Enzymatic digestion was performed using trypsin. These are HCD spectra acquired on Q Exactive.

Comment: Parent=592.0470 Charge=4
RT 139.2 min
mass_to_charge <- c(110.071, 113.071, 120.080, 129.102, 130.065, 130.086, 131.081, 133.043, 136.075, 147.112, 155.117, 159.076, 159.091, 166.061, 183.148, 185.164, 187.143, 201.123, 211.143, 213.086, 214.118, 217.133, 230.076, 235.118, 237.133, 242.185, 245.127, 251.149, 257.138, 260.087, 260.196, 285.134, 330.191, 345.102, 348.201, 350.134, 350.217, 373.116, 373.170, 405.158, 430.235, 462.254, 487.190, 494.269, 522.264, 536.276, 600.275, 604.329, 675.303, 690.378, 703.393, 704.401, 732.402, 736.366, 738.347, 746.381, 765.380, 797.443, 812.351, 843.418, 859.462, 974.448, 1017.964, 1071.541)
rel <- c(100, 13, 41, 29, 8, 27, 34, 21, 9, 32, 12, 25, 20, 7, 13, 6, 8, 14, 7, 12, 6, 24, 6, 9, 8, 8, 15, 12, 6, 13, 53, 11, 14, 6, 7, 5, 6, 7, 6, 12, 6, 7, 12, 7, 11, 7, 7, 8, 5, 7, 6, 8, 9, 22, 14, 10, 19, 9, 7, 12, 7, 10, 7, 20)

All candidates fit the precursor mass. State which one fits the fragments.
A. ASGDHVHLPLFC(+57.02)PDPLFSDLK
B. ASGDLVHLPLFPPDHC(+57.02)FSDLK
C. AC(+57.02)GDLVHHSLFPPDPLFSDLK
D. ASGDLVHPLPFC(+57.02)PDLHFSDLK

D

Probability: 99%
Ions assigned: [(110.071, "imm. H"), (120.080, "imm. F"), (129.102, "y1-H2O"), (130.086, "y1-NH3"), (131.081, "a2"), (133.043, "imm. C(cam)"), (147.112, "y1"), (159.076, "b2"), (183.148, "internal-PL-CO"), (211.143, "internal-PL"), (213.086, "internal-PD"), (217.133, "internal-PF-CO"), (235.118, "internal-HP"), (237.133, "internal-VH"), (242.185, "y2-H2O"), (245.127, "internal-PF"), (251.149, "internal-LH"), (257.138, "internal-HF-CO"), (260.087, "internal-SGD"), (260.196, "y2"), (285.134, "internal-HF"), (348.201, "internal-HPL"), (350.134, "internal-FSD"), (350.217, "internal-LVH"), (373.116, "internal-C(+57.02)PD"), (373.170, "internal-SGDL"), (405.158, "internal-PFC(+57.02)"), (430.235, "y7 2+"), (462.254, "y4"), (487.190, "internal-HFSD"), (494.269, "b10 2+"), (536.276, "y9 2+"), (736.366, "y19 3+"), (738.347, "y12 2+"), (746.381, "y6"), (765.380, "y20 3+"), (843.418, "y14 2+"), (859.462, "y7"), (1071.541, "y9")]